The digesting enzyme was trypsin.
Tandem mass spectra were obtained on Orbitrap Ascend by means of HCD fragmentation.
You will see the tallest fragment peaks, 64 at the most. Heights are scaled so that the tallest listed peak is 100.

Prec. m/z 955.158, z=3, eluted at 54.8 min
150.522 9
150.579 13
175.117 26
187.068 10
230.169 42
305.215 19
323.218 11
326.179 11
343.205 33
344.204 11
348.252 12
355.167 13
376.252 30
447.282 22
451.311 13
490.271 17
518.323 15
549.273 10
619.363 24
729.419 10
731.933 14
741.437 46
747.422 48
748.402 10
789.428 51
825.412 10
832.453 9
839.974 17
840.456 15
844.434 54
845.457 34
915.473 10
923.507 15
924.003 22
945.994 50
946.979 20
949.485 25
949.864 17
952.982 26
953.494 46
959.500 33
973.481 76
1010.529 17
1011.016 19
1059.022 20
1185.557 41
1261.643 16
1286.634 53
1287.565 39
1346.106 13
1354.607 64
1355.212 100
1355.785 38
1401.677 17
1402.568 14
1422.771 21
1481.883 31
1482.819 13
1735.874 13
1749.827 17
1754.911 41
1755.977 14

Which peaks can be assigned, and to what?
y8 973.481 | y7 844.434 | b10²⁺ 789.428 | b13²⁺ 945.994 | b5 747.422 | y10 1185.557 | y3 343.205 | b7 959.500 | b1 376.252 | y14²⁺ 952.982 | y1 175.117 | p-NH3³⁺ 949.485 | b4 619.363 | b2 447.282 | y16²⁺ 1059.022 | y4 490.271 | b14²⁺ 1010.529 | b3 518.323 | b9²⁺ 731.933 | a1 348.252 | y3-NH3 326.179 | int. DA 187.068 | b5-H2O 729.419

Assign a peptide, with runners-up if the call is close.
(tmtpro)-AAATQPDAK(tmtpro)DTPDEPWAFPAR (very strong, 99%)

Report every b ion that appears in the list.
b1, b2, b3, b4, b5, b7, b9, b10, b13 and b14.

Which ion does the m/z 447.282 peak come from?
The peak at m/z 447.282 is assigned to b2, which represents the first 2 residues (AA), charge 1+.